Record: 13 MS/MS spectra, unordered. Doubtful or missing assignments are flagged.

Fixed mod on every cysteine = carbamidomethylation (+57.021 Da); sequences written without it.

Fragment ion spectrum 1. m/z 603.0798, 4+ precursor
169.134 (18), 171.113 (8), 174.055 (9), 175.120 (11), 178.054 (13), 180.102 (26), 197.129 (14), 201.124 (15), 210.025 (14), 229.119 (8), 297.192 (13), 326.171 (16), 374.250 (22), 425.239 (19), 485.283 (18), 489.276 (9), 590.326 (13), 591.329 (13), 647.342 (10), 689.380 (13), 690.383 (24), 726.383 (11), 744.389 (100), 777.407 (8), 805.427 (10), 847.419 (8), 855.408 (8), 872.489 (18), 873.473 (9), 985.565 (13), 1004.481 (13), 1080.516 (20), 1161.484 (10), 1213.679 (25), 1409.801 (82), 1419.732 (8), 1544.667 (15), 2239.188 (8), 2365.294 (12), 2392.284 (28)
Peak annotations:
m/z 647.34: y_6
m/z 744.39: y_7 +P
m/z 872.49: y_8 +K
m/z 985.57: y_9 +I
m/z 1213.68: y_11 +EV
m/z 1409.80: y_13 +PV
m/z 726.38: y_7-H2O
m/z 873.47: b_16-NH3(2+)
m/z 169.13: int(PV-CO)
m/z 171.11: int(AV)
m/z 197.13: int(PV)
m/z 201.12: int(LS)
m/z 229.12: int(VE)
m/z 326.17: int(PVE)
m/z 425.24: int(PVEV)
Sequences that fit: {"[Carbamyl]-KAVEEANSKPVEVIKPNGLSEK": 0.20, "K[Carbamyl]AVEEANSKPVEVIKPNGLSEK": 0.10}

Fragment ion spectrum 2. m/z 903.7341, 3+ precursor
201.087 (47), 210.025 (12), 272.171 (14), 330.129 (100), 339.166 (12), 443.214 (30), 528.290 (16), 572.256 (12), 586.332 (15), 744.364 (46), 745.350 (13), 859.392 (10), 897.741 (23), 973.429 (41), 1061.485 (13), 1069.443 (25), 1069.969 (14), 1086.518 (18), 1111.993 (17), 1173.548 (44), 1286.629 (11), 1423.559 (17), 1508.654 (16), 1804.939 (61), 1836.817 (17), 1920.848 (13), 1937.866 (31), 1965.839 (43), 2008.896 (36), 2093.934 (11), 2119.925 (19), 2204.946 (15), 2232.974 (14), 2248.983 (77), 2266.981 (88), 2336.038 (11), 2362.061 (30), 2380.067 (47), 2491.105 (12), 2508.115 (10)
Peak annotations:
m/z 272.17: y_2 +PR
m/z 528.29: y_4 +QQ
m/z 744.36: y_6 +SE
m/z 859.39: y_7 +D
m/z 973.43: y_8 +N
m/z 1086.52: y_9 +I
m/z 1173.55: y_10 +S
m/z 1286.63: y_11 +L
m/z 1423.56: b_13
m/z 1965.84: b_18
m/z 897.74: parent-H2O(3+)
m/z 330.13: int(EEA)
m/z 443.21: int(AEIE)
Sequences that fit: {"S[Phospho]AEIEEATNAVNNLSINDSEQQPR": 0.75, "SAEIEEAT[Phospho]NAVNNLSINDSEQQPR": 0.05}

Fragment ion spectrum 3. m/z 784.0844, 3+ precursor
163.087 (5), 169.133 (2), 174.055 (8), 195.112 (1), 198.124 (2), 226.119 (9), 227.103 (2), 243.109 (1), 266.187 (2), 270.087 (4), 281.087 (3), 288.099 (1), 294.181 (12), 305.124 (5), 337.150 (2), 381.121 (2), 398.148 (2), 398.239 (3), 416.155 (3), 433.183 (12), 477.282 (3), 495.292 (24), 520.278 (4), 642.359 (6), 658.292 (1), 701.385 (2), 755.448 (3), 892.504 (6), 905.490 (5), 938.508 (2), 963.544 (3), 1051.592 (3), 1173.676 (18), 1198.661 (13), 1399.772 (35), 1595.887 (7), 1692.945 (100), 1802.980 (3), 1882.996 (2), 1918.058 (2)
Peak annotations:
m/z 398.24: y_4
m/z 495.29: y_5 +P
m/z 642.36: y_6 +F
m/z 755.45: y_7 +L
m/z 892.50: y_8 +H
m/z 963.54: y_9 +A
m/z 1173.68: y_11 +PI
m/z 1399.77: y_13 +PE
m/z 1595.89: y_15 +PV
m/z 1692.95: y_16 +P
m/z 1918.06: y_18 +PQ
m/z 305.12: b_2 +W[Trp->Kynurenin]N
m/z 433.18: b_3 +Q
m/z 658.29: b_5 +PQ
m/z 1802.98: y_17-H2O
m/z 288.10: b_2-NH3
m/z 416.16: b_3-NH3
m/z 163.09: a_1
m/z 195.11: int(PP)
m/z 198.12: int(QP-CO)
m/z 226.12: int(QP)
m/z 227.10: int(PE)
m/z 243.11: int(NQ)
m/z 294.18: int(PPV)
m/z 520.28: int(PPVPE)
Sequences that fit: {"W[Trp->Kynurenin]NQPQPPVPEPIAHLFPPGPK": 0.90}
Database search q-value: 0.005

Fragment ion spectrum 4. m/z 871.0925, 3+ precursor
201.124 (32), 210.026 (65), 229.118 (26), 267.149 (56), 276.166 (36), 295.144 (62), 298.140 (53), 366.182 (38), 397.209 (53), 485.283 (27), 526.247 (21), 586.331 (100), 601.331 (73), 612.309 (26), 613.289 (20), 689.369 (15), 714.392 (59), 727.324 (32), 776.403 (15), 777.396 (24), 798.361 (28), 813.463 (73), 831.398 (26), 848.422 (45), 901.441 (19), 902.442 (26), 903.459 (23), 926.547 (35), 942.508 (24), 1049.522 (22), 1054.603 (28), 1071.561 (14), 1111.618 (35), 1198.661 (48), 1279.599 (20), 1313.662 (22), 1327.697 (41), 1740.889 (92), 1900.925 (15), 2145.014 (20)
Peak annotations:
m/z 942.51: y_9
m/z 1071.56: y_10 +E
m/z 1313.66: y_12 +NQ
m/z 901.44: y_16(2+)
m/z 1900.93: y_17 +V
m/z 2145.01: y_19 +DE
m/z 295.14: b_2 +FF
m/z 366.18: b_3 +A
m/z 267.15: a_2
Sequences that fit: {"FFAVDEVSCQINQEGAPKDVVEK picked at isotope +2": 0.90}
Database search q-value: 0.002

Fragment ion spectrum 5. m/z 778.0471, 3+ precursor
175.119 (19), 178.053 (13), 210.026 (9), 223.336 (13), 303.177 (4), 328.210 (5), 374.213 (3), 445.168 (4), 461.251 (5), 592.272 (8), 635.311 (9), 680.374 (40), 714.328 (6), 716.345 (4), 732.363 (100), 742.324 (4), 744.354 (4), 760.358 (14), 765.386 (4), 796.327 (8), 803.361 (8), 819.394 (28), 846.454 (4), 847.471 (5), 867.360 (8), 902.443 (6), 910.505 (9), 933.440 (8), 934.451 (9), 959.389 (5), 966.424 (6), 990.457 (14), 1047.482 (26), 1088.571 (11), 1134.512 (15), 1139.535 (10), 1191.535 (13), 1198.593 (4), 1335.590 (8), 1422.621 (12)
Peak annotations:
m/z 175.12: y_1 +R
m/z 303.18: y_3 +GA
m/z 374.21: y_4 +A
m/z 461.25: y_5 +S
m/z 635.31: y_7 +SS
m/z 732.36: y_8 +P
m/z 819.39: y_9 +S
m/z 933.44: y_10 +N
m/z 990.46: y_11 +G
m/z 1047.48: y_12 +G
m/z 1134.51: y_13 +S
m/z 1191.54: y_14 +G
m/z 1335.59: y_16 +GS
m/z 1422.62: y_17 +S
m/z 328.21: b_2 +[Carbamyl]-KR
m/z 910.51: b_8
m/z 803.36: y_19-NH3(2+)
m/z 934.45: y_10+i
Sequences that fit: {"[Carbamyl]-KRPTSPSISGSGSGGNSPSSSAGAR": 0.90}
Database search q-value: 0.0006

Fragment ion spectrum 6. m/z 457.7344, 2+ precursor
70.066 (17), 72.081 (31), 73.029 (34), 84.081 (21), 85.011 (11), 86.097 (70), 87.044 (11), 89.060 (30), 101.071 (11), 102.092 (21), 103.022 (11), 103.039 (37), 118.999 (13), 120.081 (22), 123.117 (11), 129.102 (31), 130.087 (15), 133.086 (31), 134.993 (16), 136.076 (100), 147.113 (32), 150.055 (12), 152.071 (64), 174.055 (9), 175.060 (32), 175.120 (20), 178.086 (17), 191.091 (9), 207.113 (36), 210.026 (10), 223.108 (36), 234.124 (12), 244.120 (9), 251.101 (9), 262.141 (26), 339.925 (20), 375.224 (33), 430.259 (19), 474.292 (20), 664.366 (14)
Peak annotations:
m/z 147.11: y_1 +K
m/z 262.14: y_2 +D
m/z 375.22: y_3 +I
m/z 474.29: y_4 +V
m/z 129.10: y_1-H2O
m/z 130.09: y_1-NH3
m/z 72.08: imm(V)
m/z 84.08: imm(K-NH3)
m/z 86.10: imm(L/I)
m/z 136.08: imm(Y)
Sequences that fit: {"YNYVIDK": 0.95}
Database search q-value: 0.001

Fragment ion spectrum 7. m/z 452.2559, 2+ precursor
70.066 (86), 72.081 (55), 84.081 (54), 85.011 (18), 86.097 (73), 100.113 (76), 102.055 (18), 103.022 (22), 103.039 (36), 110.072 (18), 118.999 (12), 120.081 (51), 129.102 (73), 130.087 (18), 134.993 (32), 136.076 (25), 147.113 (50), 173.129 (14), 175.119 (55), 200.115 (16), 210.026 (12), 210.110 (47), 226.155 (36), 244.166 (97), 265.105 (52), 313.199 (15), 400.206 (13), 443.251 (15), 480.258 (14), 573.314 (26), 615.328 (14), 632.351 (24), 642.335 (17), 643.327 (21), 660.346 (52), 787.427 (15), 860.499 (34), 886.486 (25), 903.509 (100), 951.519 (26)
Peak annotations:
m/z 147.11: y_1 +K
m/z 244.17: y_2 +P
m/z 200.12: b_1 +[Carbamyl]-R
m/z 313.20: b_2 +I
m/z 573.31: b_4 +PY
m/z 660.35: b_5 +S
m/z 129.10: y_1-H2O
m/z 130.09: y_1-NH3
m/z 226.16: y_2-H2O
m/z 642.34: b_5-H2O
m/z 643.33: b_5-NH3
m/z 632.35: a_5
m/z 443.25: parent-H2O(2+)
m/z 903.51: parent
m/z 70.07: imm(P)
m/z 84.08: imm(K-NH3)
m/z 86.10: imm(L/I)
m/z 136.08: imm(Y)
Sequences that fit: {"[Carbamyl]-RIPYSPK": 0.80}

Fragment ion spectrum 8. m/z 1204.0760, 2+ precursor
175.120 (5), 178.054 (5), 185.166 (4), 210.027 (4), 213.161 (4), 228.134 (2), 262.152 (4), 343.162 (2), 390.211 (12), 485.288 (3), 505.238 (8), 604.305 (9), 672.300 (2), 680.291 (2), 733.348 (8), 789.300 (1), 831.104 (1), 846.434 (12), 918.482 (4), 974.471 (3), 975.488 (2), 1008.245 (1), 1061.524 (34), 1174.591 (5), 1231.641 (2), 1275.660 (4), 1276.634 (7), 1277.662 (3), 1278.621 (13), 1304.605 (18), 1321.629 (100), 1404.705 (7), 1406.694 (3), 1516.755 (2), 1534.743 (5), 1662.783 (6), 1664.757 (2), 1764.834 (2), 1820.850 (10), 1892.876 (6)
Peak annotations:
m/z 175.12: y_1 +R
m/z 262.15: y_2 +S
m/z 390.21: y_3 +Q
m/z 505.24: y_4 +D
m/z 604.31: y_5 +V
m/z 733.35: y_6 +E
m/z 846.43: y_7 +L
m/z 1061.52: y_9 +SQ
m/z 1275.66: y_11 +TI
m/z 1404.71: y_12 +E
m/z 1662.78: y_14 +EE
m/z 1820.85: y_16 +GT
m/z 213.16: b_2 +VL
m/z 185.17: a_2
m/z 343.16: int(VDQ)
Sequences that fit: {"VLEGDAGTEEETISQLEVDQSR picked at isotope +2": 0.99}
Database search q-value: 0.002

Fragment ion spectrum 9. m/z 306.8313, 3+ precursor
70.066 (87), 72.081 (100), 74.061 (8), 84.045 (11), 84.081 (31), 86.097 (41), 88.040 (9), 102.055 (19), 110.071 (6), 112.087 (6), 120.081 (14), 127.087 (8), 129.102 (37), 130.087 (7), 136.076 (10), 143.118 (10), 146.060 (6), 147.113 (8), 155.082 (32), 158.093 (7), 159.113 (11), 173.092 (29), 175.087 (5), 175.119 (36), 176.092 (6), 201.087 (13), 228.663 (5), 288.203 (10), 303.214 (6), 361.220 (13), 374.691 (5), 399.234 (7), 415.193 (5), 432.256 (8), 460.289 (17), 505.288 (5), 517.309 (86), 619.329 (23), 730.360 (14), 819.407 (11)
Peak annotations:
m/z 147.11: y_1 +K
m/z 74.06: y_1(2+)
m/z 303.21: y_2 +R
m/z 505.29: y_3 +W[Oxidation]
m/z 619.33: y_4 +N
m/z 374.69: y_5(2+) +E
m/z 819.41: y_6 +A
m/z 129.10: y_1-H2O
m/z 130.09: y_1-NH3
m/z 730.36: y_5-H2O
m/z 143.12: a_2
m/z 72.08: imm(V)
m/z 84.05: imm(E-H2O)
m/z 84.08: imm(K-NH3)
m/z 102.06: imm(E)
m/z 112.09: imm(R-NH3)
Sequences that fit: {"VAENW[Oxidation]RK": 0.75}

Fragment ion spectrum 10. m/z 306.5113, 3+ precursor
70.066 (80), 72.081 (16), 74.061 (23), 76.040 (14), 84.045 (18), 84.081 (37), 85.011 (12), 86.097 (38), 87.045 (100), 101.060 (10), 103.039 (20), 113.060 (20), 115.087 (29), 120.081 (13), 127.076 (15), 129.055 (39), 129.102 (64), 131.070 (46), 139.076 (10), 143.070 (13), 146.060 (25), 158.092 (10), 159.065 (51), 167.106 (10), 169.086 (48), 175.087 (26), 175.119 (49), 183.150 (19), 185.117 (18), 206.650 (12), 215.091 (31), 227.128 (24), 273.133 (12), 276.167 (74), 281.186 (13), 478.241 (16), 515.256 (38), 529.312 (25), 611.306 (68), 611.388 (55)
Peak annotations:
m/z 175.12: y_1 +R
m/z 276.17: y_2 +T
m/z 478.24: y_3 +W[Oxidation]
m/z 158.09: y_1-NH3
m/z 74.06: a_1
m/z 70.07: imm(P)
m/z 84.08: imm(K-NH3)
m/z 86.10: imm(L/I)
Sequences that fit: {"TKPLW[Oxidation]TR": 0.90}
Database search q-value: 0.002

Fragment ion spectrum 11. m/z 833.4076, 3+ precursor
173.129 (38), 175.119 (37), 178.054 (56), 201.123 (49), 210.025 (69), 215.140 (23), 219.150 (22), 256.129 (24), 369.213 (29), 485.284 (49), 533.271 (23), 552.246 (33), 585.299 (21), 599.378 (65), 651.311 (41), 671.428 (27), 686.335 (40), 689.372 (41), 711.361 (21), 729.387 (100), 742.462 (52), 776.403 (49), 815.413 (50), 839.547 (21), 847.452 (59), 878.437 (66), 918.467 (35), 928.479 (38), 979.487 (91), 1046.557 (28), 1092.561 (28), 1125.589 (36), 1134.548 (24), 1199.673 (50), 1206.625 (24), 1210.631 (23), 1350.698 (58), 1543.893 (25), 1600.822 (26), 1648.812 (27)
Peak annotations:
m/z 552.25: y_5
m/z 651.31: y_6 +V
m/z 878.44: y_8 +NL
m/z 256.13: b_3-H2O
m/z 369.21: b_4-H2O
Sequences that fit: {"SVSLELSSIDSSATNQNLVNM[Oxidation]GSK picked at isotope +1": 0.60}

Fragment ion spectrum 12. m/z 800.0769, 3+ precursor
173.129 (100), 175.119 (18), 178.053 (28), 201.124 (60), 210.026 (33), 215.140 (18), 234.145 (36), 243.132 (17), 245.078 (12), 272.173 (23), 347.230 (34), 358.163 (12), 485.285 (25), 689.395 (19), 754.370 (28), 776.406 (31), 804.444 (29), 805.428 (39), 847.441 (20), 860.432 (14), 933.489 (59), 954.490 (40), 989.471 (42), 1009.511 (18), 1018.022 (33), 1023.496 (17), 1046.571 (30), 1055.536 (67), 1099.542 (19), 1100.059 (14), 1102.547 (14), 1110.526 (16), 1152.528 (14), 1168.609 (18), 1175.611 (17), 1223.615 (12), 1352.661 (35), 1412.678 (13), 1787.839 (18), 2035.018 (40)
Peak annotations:
m/z 234.15: y_2 +SK
m/z 347.23: y_3 +I
m/z 804.44: y_7
m/z 933.49: y_8 +E
m/z 1046.57: y_9 +L
m/z 1175.61: y_10 +E
m/z 2035.02: y_17
m/z 1018.02: y_17(2+)
m/z 1099.54: y_18(2+) +Y
m/z 201.12: b_2 +SL
m/z 1023.50: b_8
m/z 1110.53: b_9 +S
m/z 1223.62: b_10 +L
m/z 1352.66: b_11 +E
m/z 1009.51: y_17-NH3(2+)
m/z 173.13: a_2
m/z 215.14: int(TI)
m/z 243.13: int(LE)
m/z 245.08: int(ED)
m/z 358.16: int(LED)
Sequences that fit: {"SLYPDRW[Trp->Kynurenin]TSLELEDQTIISK": 0.85}
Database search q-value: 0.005

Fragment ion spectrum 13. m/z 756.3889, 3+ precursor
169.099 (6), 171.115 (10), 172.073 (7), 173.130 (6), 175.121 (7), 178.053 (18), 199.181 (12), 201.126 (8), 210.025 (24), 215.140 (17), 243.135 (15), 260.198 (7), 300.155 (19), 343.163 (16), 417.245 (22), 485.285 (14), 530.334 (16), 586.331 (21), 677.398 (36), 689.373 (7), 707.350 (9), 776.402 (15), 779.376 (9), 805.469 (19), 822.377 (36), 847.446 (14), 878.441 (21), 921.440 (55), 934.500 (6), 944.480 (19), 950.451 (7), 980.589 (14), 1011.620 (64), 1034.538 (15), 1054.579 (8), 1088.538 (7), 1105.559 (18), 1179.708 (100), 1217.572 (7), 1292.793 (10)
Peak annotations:
m/z 260.20: y_2 +LK
m/z 921.44: y_7
m/z 776.40: b_8
Sequences that fit: {"GGLSTRGFGSGLIAACDCLLLK picked at isotope +1": 0.40}

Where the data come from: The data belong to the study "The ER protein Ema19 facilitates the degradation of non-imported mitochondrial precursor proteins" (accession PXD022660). Species in the dataset: Chlamydomonas reinhardtii and Saccharomyces cerevisiae. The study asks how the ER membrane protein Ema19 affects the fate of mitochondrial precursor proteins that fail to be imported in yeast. Proteins were subjected to digestion with trypsin. Which instrument? Q Exactive HF. Where isotope peaks gave a fragment's charge, it was converted to its singly charged m/z.